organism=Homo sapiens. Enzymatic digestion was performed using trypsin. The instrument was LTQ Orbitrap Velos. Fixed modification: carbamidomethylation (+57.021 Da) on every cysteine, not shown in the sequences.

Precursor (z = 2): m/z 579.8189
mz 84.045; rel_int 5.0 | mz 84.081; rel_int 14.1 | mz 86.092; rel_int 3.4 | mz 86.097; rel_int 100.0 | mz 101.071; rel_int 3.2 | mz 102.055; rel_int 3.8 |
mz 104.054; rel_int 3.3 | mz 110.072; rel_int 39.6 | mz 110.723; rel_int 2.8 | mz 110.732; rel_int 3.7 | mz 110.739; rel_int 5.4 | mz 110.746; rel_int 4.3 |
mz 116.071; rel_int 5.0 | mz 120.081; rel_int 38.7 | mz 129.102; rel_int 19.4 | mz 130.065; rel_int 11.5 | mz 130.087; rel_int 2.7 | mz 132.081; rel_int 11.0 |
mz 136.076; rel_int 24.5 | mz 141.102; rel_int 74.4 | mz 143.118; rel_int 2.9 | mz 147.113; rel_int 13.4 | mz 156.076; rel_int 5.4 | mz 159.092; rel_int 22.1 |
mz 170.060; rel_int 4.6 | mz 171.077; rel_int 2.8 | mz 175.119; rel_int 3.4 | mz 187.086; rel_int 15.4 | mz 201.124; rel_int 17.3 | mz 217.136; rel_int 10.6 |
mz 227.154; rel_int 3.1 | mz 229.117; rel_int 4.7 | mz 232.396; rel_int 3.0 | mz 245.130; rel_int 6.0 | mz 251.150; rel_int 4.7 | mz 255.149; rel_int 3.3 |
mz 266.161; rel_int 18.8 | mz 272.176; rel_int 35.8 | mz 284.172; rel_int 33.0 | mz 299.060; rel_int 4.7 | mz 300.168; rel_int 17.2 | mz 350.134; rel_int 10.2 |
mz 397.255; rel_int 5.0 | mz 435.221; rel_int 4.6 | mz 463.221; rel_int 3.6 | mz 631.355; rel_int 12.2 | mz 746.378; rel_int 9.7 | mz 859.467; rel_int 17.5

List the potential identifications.
LWLDAYLHK
Certainty: 98%

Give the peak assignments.
imm K-NH3 at 84.081, imm L/I at 86.097, imm H at 110.072, y1-H2O+ at 129.102, y1-NH3+ at 130.087, imm Y at 136.076, y1+ at 147.113, imm W at 159.092, internal LD-CO at 201.124, internal LD at 229.117, internal LH at 251.150, y2-H2O+ at 266.161, a2+ at 272.176, y2+ at 284.172, b2+ at 300.168, internal DAY at 350.134, y3+ at 397.255, internal LDAY at 463.221, y5+ at 631.355, y6+ at 746.378, y7+ at 859.467

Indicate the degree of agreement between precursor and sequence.
The m/z should be 579.8189 in theory, so the error is -0.1 ppm.

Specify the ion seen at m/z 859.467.
m/z 859.467 corresponds to y7+, i.e. the last 7 residues (LDAYLHK), charge 1+.